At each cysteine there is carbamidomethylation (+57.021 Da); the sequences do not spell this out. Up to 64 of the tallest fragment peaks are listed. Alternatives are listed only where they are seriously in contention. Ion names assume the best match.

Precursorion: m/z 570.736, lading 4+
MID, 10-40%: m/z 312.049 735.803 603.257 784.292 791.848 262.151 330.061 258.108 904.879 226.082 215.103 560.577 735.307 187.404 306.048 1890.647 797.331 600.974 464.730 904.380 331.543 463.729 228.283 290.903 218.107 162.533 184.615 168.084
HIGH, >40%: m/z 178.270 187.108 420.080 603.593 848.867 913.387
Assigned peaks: nothing assigned
Peptide: unidentified
Neutral mass: 2278.915 Da

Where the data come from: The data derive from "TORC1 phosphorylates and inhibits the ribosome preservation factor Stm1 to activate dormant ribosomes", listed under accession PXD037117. Species in the dataset: Saccharomyces cerevisiae and Homo sapiens. The sample: extract: phosphopeptides (Fe(III)-IMAC enrichment). Instrument = Orbitrap Fusion Lumos.